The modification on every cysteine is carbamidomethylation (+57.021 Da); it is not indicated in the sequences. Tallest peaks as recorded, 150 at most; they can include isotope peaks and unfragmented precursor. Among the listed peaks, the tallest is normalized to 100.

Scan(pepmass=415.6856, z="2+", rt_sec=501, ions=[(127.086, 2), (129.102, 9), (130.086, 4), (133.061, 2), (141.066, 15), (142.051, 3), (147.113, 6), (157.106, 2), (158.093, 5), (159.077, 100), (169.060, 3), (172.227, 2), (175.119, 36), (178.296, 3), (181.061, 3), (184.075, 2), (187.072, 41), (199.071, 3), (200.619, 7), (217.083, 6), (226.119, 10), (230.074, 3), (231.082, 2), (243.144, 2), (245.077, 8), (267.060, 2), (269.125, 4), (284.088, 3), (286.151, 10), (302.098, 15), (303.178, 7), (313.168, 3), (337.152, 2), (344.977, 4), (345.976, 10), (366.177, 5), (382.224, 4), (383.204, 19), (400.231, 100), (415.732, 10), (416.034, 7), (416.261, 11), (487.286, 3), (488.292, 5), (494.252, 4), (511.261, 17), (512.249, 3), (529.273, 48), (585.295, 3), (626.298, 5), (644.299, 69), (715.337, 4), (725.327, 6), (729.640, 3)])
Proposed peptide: DADEPQR (confidence 0.99)
PTMs: none
Formula: C32H51N11O15
Error: +0.0 ppm
Intensity explained: 76%
Bonds covered: 6 of 6
From protein: Galactokinase (Galk1, Q9R0N0)
What each peak is:
- y1, 175.12
- y2, 303.18
- y3, 400.23
- y4, 529.27
- y5, 644.30
- y6, 715.34
- b2, 187.07
- b3, 302.10
- y1-NH3, 158.09
- y2-NH3, 286.15
- y3-NH3, 383.20
- y4-H2O, 511.26
- y4-NH3, 512.25
- b2-H2O, 169.06
- b3-H2O, 284.09
- a2, 159.08
- internal DE-CO, 217.08
- internal PQ, 226.12
- internal DE, 245.08

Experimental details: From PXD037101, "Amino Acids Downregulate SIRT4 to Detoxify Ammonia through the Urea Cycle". Source species: Mus musculus. Experimental condition: material: liver; extract: carbamyl-lysine peptide immunoenrichment. The digesting enzyme was trypsin. MS instrument: Orbitrap Fusion Lumos | fragmentation: HCD.